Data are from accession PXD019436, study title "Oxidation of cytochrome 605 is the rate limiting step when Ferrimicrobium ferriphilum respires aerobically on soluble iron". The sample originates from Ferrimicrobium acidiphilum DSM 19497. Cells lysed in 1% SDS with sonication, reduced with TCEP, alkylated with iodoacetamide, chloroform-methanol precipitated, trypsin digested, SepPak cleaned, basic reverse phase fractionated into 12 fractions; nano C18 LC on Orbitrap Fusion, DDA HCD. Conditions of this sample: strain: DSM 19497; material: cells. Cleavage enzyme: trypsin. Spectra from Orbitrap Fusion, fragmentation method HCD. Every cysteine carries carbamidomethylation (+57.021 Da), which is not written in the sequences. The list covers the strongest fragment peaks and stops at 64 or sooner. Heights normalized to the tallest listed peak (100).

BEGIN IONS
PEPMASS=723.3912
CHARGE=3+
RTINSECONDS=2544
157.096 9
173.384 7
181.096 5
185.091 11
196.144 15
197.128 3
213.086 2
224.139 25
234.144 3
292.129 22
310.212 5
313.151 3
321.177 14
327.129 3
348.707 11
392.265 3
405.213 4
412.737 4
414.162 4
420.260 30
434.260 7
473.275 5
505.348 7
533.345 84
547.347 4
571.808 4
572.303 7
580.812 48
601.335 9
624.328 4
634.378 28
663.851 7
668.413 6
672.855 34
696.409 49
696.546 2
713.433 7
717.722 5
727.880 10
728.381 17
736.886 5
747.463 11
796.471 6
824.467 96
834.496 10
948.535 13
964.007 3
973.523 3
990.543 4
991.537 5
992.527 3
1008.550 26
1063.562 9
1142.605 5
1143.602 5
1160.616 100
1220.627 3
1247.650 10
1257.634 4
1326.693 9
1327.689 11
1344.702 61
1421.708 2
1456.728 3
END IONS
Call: not identified
Precursor neutral mass: 2167.152 Da